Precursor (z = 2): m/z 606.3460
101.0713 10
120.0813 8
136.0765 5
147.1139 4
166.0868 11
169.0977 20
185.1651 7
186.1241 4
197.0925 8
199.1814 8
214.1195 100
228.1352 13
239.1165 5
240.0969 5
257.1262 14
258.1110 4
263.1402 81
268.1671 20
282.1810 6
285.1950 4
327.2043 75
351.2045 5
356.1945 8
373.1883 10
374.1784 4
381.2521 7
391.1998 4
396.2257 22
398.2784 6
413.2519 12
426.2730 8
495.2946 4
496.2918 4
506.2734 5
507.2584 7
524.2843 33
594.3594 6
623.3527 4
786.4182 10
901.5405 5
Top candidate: VNLVPAVQQPF (prob. 0.99)
PTMs: none; Calculated monoisotopic mass: 1210.6710 Da; Precursor mass error: +5.3 ppm; Share of listed intensity explained: 83%; Bonds covered: 7 of 10; Source protein: Elongation factor G, mitochondrial (MEF1, P25039); Species: Saccharomyces cerevisiae; Observed mass: 1210.677 Da; Termini: one end was not made by the enzyme; Order taken from the database: V1-N2, P5-A6, V7-Q8
Peak assignments: 166.0868 = y(1) | 263.1402 = y(2) | 391.1998 = y(3) | 786.4182 = y(7) | 214.1195 = b(2) | 327.2043 = b(3) | 426.2730 = b(4) | 594.3594 = b(6) | 373.1883 = y(3)-H2O | 197.0925 = b(2)-NH3 | 186.1241 = a(2) | 398.2784 = a(4) | 169.0977 = internal-PA | 228.1352 = internal-NL | 257.1262 = internal-QQ | 268.1671 = internal-VPA | 356.1945 = internal-VQQ | 381.2521 = internal-LVPA | 396.2257 = internal-PAVQ | 524.2843 = internal-PAVQQ | 101.0713 = immonium Q | 120.0813 = immonium F

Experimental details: Sample species: Saccharomyces cerevisiae. Recorded for this sample: material: mitochondria; genotype: wild type; method: Orbitrap Exploris 480, DDA positive mode. Protein cleavage by trypsin. Note that fragmentation was by HCD.